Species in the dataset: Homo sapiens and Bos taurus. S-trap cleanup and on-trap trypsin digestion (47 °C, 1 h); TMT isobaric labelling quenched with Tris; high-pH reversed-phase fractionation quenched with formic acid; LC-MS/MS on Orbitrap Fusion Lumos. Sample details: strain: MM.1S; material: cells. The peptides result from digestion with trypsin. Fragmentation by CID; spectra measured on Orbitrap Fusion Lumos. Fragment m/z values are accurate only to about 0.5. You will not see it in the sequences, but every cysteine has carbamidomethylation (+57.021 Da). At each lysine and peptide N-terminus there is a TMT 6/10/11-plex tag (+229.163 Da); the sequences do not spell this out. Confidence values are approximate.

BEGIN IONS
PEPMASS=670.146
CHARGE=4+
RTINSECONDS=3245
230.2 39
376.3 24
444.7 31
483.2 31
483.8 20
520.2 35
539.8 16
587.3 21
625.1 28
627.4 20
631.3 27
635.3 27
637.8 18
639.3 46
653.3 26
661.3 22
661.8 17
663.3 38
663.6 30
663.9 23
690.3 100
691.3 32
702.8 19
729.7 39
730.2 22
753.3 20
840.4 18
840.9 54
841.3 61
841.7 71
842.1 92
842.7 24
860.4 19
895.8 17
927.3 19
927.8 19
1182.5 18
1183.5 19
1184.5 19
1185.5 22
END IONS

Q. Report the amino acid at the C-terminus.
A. Residue: lysine (K).

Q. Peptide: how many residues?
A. 19 amino acid residues.

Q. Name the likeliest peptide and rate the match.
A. KTAEAGGVTGKGQDGIGSK
Estimated confidence: 99%
Runners-up: nothing close

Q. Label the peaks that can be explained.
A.
376.3  y1
520.2  y3
690.3  y5
702.8  y10++
753.3  y11++
895.8  y15++
587.3  b1
444.7  b4++
637.8  b9++
625.1  b13+++
663.6  b14+++
860.4  y14++ or a4
691.3  y5 13C

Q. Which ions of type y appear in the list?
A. y1, y3, y5, y10, y11 and y15.

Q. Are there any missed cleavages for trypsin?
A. 2 found, after K1 and K11.

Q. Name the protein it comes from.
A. Poly [ADP-ribose] polymerase 1 (PARP1, P09874, Homo sapiens), residues 87 to 105.

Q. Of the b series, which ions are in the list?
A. b1, b4, b9, b13 and b14.